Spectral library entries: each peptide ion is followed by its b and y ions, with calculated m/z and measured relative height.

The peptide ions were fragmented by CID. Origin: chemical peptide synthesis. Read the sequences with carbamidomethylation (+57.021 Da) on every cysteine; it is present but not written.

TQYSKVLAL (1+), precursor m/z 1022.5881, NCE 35
1) <393.177, 5> b3
2) <480.209, 4> b4
3) <543.386, 2> y5
4) <608.304, 11> b5
5) <630.419, 3> y6
6) <707.372, 41> b6
7) <793.482, 5> y7
8) <820.456, 57> b7
9) <891.493, 100> b8

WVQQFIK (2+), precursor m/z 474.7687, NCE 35
1) <147.113, 4> y1
2) <260.197, 4> y2
3) <286.155, 24> b2
4) <407.265, 4> y3
5) <414.214, 7> b3
6) <535.324, 13> y4
7) <663.382, 100> y5
8) <689.341, 4> b5
9) <762.451, 9> y6
10) <802.425, 9> b6

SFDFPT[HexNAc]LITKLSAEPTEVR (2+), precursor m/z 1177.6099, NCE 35
1) <350.135, 4> b3
2) <403.230, 1> y3
3) <497.203, 1> b4
4) <594.256, 1> b5
5) <601.330, 41> y5
6) <677.350, 2> b10^2
7) <730.373, 21> y6
8) <777.409, 1> b12^2
9) <801.410, 17> y7
10) <888.442, 50> y8
11) <925.975, 2> b15^2
12) <929.512, 21> y15^2
13) <976.499, 2> b16^2
14) <1001.526, 59> y9
15) <1003.046, 100> y16^2
16) <1041.020, 1> b17^2
17) <1060.560, 13> y17^2
18) <1090.554, 7> b18^2
19) <1124.551, 5> b8
20) <1129.621, 20> y10
21) <1134.094, 5> y18^2
22) <1230.669, 48> y11
23) <1343.753, 25> y12
24) <1456.837, 8> y13
25) <1466.778, 9> b11
26) <1553.810, 2> b12
27) <1624.847, 5> b13
28) <1753.889, 4> b14
29) <1760.964, 2> y14
30) <1858.017, 6> y15

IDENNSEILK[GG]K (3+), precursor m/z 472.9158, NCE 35
1) <147.113, 5> y1
2) <229.118, 12> b2
3) <251.671, 8> y3^2
4) <308.213, 29> y4^2
5) <358.161, 5> b3
6) <372.734, 5> y5^2
7) <389.251, 44> y2
8) <416.250, 26> y6^2
9) <473.272, 1> y7^2
10) <502.335, 100> y3
11) <530.293, 8> y8^2
12) <586.247, 38> b5
13) <594.815, 29> y9^2
14) <615.419, 70> y4
15) <635.817, 10> b10^2
16) <652.328, 73> y10^2
17) <673.279, 8> b6
18) <744.461, 15> y5
19) <802.321, 44> b7
20) <831.493, 1> y6
21) <915.405, 10> b8

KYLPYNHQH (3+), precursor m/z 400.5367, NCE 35
1) <156.077, 12> y1
2) <211.101, 12> y3^2
3) <251.655, 12> b4^2
4) <268.122, 12> y4^2
5) <284.135, 12> y2
6) <421.194, 18> y3
7) <454.722, 53> y7^2
8) <458.737, 12> b7^2
9) <502.302, 12> b4
10) <522.767, 18> b8^2
11) <535.237, 41> y4
12) <536.254, 100> y8^2
13) <795.353, 24> y6

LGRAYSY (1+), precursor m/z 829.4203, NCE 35
1) <269.113, 8> y2
2) <327.214, 60> b3
3) <398.251, 21> b4
4) <432.177, 6> y3
5) <503.214, 2> y4
6) <561.314, 43> b5
7) <648.346, 100> b6
8) <659.315, 42> y5
9) <716.336, 13> y6

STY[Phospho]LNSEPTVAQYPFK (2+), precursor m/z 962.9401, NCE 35
1) <391.234, 10> y3
2) <432.117, 5> b3
3) <545.201, 6> b4
4) <554.297, 9> y4
5) <659.244, 7> b5
6) <682.356, 5> y5
7) <746.276, 4> b6
8) <747.385, 1> y13^2
9) <753.393, 32> y6
10) <852.461, 4> y7
11) <875.318, 19> b7
12) <953.509, 4> y8
13) <1050.562, 100> y9
14) <1172.487, 9> b10
15) <1179.604, 12> y10
16) <1243.524, 2> b11
17) <1266.636, 12> y11
18) <1371.583, 4> b12
19) <1380.679, 10> y12
20) <1493.763, 4> y13
21) <1534.646, 7> b13